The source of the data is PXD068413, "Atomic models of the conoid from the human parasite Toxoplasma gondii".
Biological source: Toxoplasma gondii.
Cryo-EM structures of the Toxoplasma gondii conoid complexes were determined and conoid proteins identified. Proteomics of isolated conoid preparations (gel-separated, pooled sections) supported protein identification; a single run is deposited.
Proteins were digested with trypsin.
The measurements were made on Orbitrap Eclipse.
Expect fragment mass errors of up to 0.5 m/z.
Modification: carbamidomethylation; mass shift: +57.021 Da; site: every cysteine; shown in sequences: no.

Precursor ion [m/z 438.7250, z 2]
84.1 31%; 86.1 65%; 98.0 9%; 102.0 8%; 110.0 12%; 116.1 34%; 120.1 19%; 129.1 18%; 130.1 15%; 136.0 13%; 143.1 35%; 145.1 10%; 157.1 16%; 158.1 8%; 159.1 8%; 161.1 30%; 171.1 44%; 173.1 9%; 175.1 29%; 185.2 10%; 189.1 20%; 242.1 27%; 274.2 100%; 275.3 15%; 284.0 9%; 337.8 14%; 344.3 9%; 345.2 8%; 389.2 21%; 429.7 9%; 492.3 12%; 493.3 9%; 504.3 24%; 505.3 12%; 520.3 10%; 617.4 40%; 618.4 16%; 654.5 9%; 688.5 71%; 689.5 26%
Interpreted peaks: y2 274.2; y6 688.5; imm L/I 86.1; b2-18 171.1; y5 617.4; a2 161.1; y1 175.1; b3-18 242.1; y6 isotope 689.5; y4 504.3; y3 389.2; b2 189.1; y1-18 157.1; y5 isotope 618.4; parent-18^2+ 429.7
Assignment: STALDDVR, 99%
Chemical formula: C35H61N11O15 | Theoretical neutral mass: 875.4349 Da | Error: +0.7 ppm | Intensity explained: 61% | Cleavages seen: 6 of 7 | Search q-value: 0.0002